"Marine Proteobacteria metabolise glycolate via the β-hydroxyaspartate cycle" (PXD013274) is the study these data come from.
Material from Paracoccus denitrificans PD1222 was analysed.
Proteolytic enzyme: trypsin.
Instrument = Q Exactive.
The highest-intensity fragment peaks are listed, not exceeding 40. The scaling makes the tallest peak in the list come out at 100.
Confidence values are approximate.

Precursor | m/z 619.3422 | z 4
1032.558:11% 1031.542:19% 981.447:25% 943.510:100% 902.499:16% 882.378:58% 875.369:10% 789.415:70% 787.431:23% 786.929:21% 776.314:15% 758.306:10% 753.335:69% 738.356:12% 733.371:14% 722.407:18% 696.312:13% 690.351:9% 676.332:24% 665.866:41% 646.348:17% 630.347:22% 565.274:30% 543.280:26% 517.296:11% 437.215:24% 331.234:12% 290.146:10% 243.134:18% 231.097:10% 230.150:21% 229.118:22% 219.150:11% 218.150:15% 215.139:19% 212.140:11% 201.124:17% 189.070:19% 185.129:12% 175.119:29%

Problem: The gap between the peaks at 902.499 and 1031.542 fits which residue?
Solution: The match is glutamate (E): gap 129.043, residue mass 129.043.

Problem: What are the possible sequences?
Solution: VFKDDALIELASTKPLSEADLAK
Assignment confidence: secure
Competing matches: -

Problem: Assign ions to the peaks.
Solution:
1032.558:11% [unknown] 1031.542:19% [b9] 981.447:25% [unknown] 943.510:100% [y9] 902.499:16% [b8] 882.378:58% [unknown] 875.369:10% [unknown] 789.415:70% [b7] 787.431:23% [y15(2+) isotope] 786.929:21% [y15(2+)] 776.314:15% [unknown] 758.306:10% [unknown] 753.335:69% [unknown] 738.356:12% [unknown] 733.371:14% [y7] 722.407:18% [y14(2+)] 696.312:13% [unknown] 690.351:9% [unknown] 676.332:24% [b6] 665.866:41% [y13(2+)] 646.348:17% [y6] 630.347:22% [y12(2+)] 565.274:30% [unknown] 543.280:26% [unknown] 517.296:11% [y5] 437.215:24% [unknown] 331.234:12% [y3] 290.146:10% [unknown] 243.134:18% [IE internal] 231.097:10% [unknown] 230.150:21% [TK internal] 229.118:22% [DL internal] 219.150:11% [a2] 218.150:15% [y2] 215.139:19% [IE-CO internal] 212.140:11% [TK-H2O internal] 201.124:17% [y2-NH3] 189.070:19% [unknown] 185.129:12% [AL internal] 175.119:29% [unknown]
Likely co-fragmented peptide: GMETEVEVVEGMQFDR, 3+, precursor 619.28. Ions: 175.119: y1; 189.070: b2; 290.146: y2; 437.215: y3; 565.274: y4; 696.312: y5; 753.335: y6; 776.314: b7; 882.378: y7; 981.447: y8